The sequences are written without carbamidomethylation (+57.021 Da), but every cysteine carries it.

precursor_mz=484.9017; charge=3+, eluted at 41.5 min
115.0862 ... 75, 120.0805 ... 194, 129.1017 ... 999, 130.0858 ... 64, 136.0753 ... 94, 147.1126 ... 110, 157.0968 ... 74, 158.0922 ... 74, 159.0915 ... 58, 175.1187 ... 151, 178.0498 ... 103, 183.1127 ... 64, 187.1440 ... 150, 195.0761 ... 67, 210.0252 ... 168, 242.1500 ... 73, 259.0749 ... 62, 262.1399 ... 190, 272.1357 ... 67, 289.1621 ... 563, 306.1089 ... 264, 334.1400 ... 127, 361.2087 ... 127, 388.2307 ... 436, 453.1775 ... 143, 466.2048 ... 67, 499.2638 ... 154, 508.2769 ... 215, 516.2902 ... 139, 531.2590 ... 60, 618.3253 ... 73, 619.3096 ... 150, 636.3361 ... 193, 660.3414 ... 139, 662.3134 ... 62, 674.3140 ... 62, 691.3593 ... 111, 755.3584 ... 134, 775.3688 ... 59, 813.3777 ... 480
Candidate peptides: {"AAIQM[Oxidation]FDGSQVGGR": "very high, 99%"}
Calculated monoisotopic mass: 1451.6827 Da
Intensity explained: 32%
Backbone bonds with an ion: 7 of 13
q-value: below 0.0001
Neutral mass: 1451.683 Da
Explained peaks: 175.1187 -> y1; 289.1621 -> y3; 388.2307 -> y4; 516.2902 -> y5; 660.3414 -> y7; 775.3688 -> y8; 531.2590 -> b5; 158.0922 -> y1-NH3; 272.1357 -> y3-NH3; 499.2638 -> y5-NH3; 115.0862 -> a2; 120.0805 -> Imm-F

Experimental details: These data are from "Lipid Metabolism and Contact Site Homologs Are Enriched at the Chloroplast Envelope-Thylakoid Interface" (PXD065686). The sample originates from Lathyrus oleraceus. Experimental condition: material: chloroplast membrane fraction; extract: sucrose gradient membrane fraction, in-gel tryptic digest. The protease here was trypsin. Data acquired on Orbitrap Eclipse.